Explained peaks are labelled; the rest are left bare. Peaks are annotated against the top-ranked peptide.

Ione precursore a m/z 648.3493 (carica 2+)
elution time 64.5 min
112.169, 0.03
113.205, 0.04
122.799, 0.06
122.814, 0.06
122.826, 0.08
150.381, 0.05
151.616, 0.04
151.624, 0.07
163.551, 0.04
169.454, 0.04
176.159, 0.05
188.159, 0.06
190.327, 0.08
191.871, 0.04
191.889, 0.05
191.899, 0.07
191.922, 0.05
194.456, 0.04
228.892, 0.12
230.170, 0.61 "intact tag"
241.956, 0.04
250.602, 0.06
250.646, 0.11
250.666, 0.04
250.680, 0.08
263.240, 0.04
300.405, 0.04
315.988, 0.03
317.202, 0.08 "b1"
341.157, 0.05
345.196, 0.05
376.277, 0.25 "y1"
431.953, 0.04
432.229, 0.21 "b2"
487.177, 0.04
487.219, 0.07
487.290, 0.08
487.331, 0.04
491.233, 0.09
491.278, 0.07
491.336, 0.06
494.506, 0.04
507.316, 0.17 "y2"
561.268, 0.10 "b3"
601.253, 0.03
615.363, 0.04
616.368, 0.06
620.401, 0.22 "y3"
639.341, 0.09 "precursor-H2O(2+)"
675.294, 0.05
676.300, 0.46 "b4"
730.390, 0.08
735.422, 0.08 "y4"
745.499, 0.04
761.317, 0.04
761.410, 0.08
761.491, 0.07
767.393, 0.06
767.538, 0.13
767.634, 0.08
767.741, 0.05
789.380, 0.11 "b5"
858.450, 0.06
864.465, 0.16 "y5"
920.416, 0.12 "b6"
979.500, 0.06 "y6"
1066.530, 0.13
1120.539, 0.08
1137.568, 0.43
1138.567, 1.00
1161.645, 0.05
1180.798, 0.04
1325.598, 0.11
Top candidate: (+229.16)-SDEDIMK(+229.16)
Certainty: very strong, 99%
Lower-ranked matches: none in contention
Mods: a TMT 6/10/11-plex tag on the N-terminus and a TMT 6/10/11-plex tag on K7 | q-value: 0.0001

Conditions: Origin (species): Lacticaseibacillus rhamnosus. The study compares the proteomes of naturally secreted extracellular vesicles (EVs) and artificially generated cell-derived vesicles (CDVs) from a water kefir isolate of Lactobacillus rhamnosus. The vesicle types were also compared in antioxidant and anti-inflammatory cell assays. Six samples were TMT 6-plex labelled and pooled into one LC-MS/MS run. Experimental condition: strain: BS-Pro-8 (KCTC 15876BP); material: bacterial vesicles (extracellular vesicles and cell-derived vesicles, pooled); method: TMT 6-plex, nano-LC C18, Orbitrap Exploris 480; tmt channels: extracellular vesicles and cell-derived vesicles. Enzymatic digestion was performed using trypsin. The peptide ions were fragmented by HCD.